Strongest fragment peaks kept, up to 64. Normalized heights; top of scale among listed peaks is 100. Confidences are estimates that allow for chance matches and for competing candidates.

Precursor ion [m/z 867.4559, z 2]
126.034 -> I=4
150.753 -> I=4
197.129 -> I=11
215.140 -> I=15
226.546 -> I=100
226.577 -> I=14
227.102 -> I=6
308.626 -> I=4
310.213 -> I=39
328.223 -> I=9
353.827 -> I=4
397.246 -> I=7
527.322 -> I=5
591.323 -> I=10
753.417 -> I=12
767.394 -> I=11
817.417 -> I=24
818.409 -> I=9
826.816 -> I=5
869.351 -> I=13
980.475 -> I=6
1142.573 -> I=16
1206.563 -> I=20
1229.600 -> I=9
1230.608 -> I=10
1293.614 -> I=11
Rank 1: LTIISPEYPEPM[Oxidation]ISK - 99%
Matched intensity: 52%
Backbone bonds with an ion: 7 of 14
Organism: Fervidobacterium gondwanense
Peaks accounted for: 197.129 b2-18; 215.140 b2; 310.213 b3-18; 328.223 b3; 527.322 y5-64; 591.323 y5; 753.417 y7-64; 817.417 y7; 980.475 y8; 1142.573 y10-64; 1206.563 y10; 1229.600 y11-64; 1230.608 y11-64 M+1; 1293.614 y11

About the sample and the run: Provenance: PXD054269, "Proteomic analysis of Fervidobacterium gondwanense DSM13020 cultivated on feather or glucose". Organism: Fervidobacterium gondwanense DSM 13020. Experimental condition: strain: DSM 13020; genome: CP126501. The peptides result from digestion with trypsin. Run on Orbitrap Exploris 480.